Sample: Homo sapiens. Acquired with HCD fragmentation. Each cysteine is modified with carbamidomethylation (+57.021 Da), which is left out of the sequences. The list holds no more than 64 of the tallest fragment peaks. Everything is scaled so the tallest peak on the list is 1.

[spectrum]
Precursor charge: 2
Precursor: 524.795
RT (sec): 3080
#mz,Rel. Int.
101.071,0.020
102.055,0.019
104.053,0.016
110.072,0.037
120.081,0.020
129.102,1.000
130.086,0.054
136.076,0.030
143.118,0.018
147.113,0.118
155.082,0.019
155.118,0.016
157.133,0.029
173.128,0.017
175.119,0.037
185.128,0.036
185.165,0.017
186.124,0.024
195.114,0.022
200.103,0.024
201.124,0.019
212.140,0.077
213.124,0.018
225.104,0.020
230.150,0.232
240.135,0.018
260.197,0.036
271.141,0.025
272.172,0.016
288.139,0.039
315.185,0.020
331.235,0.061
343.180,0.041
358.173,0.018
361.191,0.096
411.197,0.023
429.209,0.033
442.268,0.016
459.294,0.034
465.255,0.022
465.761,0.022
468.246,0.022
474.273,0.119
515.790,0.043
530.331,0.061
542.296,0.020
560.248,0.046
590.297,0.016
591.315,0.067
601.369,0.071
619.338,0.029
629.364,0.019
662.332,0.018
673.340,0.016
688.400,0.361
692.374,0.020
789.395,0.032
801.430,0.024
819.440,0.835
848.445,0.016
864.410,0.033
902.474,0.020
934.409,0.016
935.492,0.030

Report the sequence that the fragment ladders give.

The 2+ precursor ion, m/z 524.795, has neutral mass 1047.575 Da.

y ladder from the C-terminus, baseline water + proton = 19.018:
y1 147.113: +128.095 = K
y2 260.197: +113.084 = L/I
y3 331.235: +71.038 = A
y4 459.294: +128.059 = Q
y5 530.331: +71.037 = A
y6 601.369: +71.038 = A
y7 688.400: +87.031 = S
y8 819.440: +131.040 = M
From the last y ion to the intact peptide (MH+): 229.14 = a gap that may be K + T (this step gives no order)

b series, read from the N-terminus, starting from a proton (1.007):
b2 230.150: +229.143 = a gap that may be K + T (this step gives no order)
b3 361.191: +131.041 = M
b? 590.297: +229.106 = a gap that may be Q + T (this step gives no order)
b? 789.395: +199.098 = a gap that may be A + Q (this step gives no order)
b? 902.474: +113.079 = L/I
What is left from the last b ion to MH+ less water: 128.10 = K

Together the steps give [229.143 Da]MSAAQALK, with each open stretch written as its mass. Any L could be I.

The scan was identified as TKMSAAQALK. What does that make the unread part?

The gap of 229.143 is TK, calculated 229.143.
Calculated mass 1047.575 Da; observed 1047.575 Da.

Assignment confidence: 99%
Fragment assignments: 129.102 [y1-H2O], 819.440 [y8], 688.400 [y7], 230.150 [b2], 474.273 [y9++], 147.113 [y1], 361.191 [b3], 212.140 [b2-H2O], 601.369 [y6], 331.235 [y3], 530.331 [y5], 130.086 [y1-NH3], 515.790 [precursor-H2O++], 343.180 [b3-H2O], 185.128 [internal-AL], 260.197 [y2], 459.294 [y4], 789.395 [b8], 157.133 [internal-AL-CO], 271.141 [internal-AAQ], 801.430 [y8-H2O], 200.103 [internal-AQ], 465.761 [y9-NH3++], 902.474 [b9], 101.071 [immonium Q], 358.173 [internal-SAAQ], 213.124 [b2-NH3], 442.268 [y4-NH3], 104.053 [immonium M], 590.297 [b6]